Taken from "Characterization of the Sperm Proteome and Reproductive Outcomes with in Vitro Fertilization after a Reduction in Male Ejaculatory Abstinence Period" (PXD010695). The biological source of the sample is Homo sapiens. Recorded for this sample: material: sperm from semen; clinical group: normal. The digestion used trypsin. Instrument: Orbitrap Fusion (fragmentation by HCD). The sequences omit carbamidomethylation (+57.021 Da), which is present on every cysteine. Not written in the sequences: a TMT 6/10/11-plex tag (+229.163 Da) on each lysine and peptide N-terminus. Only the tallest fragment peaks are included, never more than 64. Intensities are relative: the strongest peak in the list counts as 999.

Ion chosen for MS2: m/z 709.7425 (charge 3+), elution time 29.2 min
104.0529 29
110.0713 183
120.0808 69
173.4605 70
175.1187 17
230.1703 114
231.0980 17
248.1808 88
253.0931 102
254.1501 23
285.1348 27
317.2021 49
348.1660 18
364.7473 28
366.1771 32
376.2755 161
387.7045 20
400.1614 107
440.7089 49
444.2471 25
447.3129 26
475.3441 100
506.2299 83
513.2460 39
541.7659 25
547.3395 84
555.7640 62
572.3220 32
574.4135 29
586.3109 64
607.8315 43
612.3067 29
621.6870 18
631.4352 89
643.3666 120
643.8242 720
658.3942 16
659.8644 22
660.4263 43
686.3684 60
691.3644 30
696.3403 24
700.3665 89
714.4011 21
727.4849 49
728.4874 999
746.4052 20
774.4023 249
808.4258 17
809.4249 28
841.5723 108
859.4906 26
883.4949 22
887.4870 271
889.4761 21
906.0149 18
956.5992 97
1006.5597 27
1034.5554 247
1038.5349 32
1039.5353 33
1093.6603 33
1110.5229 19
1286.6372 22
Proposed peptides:
  SPGTAMIFHDIPGVVK (0.99)
PTMs: only the fixed ones; Formula: C92[13C]8H161N21[15N]2O25S; Monoisotopic mass: 2126.1964 Da; Precursor mass error: +4.4 ppm; Cleavages seen: 13 of 15; Residues the ladder does not order: P2-T4
Identified fragments: 376.28: y1, 475.34: y2, 574.41: y3, 631.44: y4, 728.49: y5, 364.75: y5^2, 841.57: y6, 956.60: y7, 1093.66: y8, 906.01: y15^2, 317.20: b1, 572.32: b4, 643.37: b5, 774.40: b6, 887.49: b7, 1034.56: b8, 586.31: b9^2, 1286.64: b10, 643.82: b10^2, 700.37: b11^2, 691.36: b11-H2O^2, 746.41: a6, 859.49: a7, 1006.56: a8, 253.09: internal HD, 254.15: internal PGV, 285.13: internal FH, 366.18: internal HDI, 400.16: internal FHD, 513.25: internal IFHD, 104.05: immonium M, 110.07: immonium H, 120.08: immonium F, 230.17: intact tag